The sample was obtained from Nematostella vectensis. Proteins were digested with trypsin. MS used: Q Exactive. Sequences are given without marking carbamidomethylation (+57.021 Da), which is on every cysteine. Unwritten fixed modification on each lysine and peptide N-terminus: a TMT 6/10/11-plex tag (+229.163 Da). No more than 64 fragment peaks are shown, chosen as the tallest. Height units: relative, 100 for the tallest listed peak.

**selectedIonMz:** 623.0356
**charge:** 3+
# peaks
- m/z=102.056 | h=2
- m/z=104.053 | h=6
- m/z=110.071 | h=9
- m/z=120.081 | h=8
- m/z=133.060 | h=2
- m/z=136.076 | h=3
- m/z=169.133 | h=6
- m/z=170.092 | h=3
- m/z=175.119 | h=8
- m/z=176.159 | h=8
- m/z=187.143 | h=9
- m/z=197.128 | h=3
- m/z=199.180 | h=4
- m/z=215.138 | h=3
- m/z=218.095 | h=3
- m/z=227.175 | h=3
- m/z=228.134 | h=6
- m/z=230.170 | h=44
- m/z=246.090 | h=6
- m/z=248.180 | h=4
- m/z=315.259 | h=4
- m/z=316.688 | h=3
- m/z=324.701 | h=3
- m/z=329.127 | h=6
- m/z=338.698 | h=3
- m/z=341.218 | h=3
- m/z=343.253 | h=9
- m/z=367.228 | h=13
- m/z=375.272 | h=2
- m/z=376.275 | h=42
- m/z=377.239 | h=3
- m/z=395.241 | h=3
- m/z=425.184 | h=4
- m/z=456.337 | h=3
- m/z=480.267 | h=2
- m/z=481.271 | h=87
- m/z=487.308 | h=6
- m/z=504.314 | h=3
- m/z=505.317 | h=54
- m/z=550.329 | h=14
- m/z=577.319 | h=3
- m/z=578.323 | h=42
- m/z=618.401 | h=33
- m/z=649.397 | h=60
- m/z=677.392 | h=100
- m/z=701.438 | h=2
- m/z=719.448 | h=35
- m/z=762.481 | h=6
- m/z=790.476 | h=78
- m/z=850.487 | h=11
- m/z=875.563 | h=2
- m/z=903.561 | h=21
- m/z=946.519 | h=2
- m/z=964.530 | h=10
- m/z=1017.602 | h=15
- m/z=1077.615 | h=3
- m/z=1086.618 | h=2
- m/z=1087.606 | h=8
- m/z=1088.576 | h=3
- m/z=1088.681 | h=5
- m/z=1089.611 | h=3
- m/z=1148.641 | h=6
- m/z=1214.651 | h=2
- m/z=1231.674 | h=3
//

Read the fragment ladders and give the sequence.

Precursor: m/z 623.0356; charge: 3+; neutral mass: 1866.085 Da.

y series, read from the C-terminus, starting from water plus a proton (19.018):
y1 376.275: +357.257 = K(+229.16)
y2 505.317: +129.042 = E
y3 618.401: +113.084 = L/I
y4 719.448: +101.047 = T
y5 850.487: +131.039 = M
y6 964.530: +114.043 = N
y7 1077.615: +113.085 = L/I
Intact peptide (MH+) less the final y ion: 789.48 = a gap (residues unknown)

b ladder, starting at 1.007 for a proton, read from the N-terminus:
b1 367.228: +366.221 = H with the terminal +229.16
b2 481.271: +114.043 = N
b3 578.323: +97.052 = P
b4 677.392: +99.069 = V
b5 790.476: +113.084 = L/I
b6 903.561: +113.085 = L/I
b7 1017.602: +114.041 = N
b8 1148.641: +131.039 = M

This spectrum was matched to HNPVLLNMTIEK, which has a computed mass of 1866.080 Da. Telling L from I takes more than these masses.

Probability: 0.99
Peaks accounted for:
102.056 imm(E)
104.053 imm(M)
110.071 imm(H)
169.133 int(PV-28)
187.143 int(TI-28)
197.128 int(PV)
199.180 int(LL-28)
215.138 int(TI)
218.095 int(NM-28)
227.175 int(LL)
228.134 int(LN)
230.170 tag ion
246.090 int(NM)
341.218 int(LLN)
367.228 b1
376.275 y1
481.271 b2
487.308 y2-18
505.317 y2
550.329 a3
578.323 b3
618.401 y3
649.397 a4
677.392 b4
701.438 y4-18
719.448 y4
762.481 a5
790.476 b5
850.487 y5
875.563 a6
903.561 b6
946.519 y6-18
964.530 y6
1017.602 b7
1077.615 y7
1148.641 b8
1231.674 b9-18